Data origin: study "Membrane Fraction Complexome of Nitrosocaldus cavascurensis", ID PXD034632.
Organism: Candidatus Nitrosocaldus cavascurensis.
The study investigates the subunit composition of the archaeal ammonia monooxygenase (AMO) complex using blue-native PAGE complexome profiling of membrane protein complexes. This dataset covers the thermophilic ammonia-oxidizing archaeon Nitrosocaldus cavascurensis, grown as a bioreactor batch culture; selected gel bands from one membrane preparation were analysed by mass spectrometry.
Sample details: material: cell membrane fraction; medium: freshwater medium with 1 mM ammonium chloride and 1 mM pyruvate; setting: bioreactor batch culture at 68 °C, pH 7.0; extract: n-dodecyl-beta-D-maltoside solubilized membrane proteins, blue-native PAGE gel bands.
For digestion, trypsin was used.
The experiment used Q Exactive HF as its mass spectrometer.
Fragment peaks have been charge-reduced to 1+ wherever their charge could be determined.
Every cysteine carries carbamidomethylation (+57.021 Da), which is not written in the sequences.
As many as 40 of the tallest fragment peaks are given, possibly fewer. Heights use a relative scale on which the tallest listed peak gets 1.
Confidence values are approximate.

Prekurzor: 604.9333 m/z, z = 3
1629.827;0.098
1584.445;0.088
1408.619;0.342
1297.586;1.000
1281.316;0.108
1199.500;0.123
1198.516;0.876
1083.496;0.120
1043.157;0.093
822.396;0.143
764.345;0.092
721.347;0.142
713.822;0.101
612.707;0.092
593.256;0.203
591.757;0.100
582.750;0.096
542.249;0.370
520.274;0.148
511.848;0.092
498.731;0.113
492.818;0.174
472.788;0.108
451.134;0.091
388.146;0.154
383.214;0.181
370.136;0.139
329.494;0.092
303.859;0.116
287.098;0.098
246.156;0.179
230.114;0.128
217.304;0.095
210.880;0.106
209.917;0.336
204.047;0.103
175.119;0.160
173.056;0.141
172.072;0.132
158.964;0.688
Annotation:
175.12	y1
246.16	y2
383.21	y3
520.27	y4
721.35	y6
822.40	y7
498.73	y9^2+
1083.50	y10
542.25	y10^2+
1198.52	y11
1297.59	y12
173.06	b2
287.10	b3
388.15	b4
1408.62	y13-17
370.14	b4-18
172.07	int. GN
230.11	int. TQ
Proposed peptides: {"N(+0.98)GNTQVDSSSTSNHHAR": "85%", "NGN(+0.98)TQVDSSSTSNHHAR": "5%"}
Chemical formula: C69H109N27O31; Calculated mass: 1811.7783 Da; Protein: Signal peptidase I (NCAV_0292, A0A2K5APB7); Organism: Candidatus Nitrosocaldus; Measured neutral mass: 1811.778 Da; Order taken from the database: N1-G2, S12-N13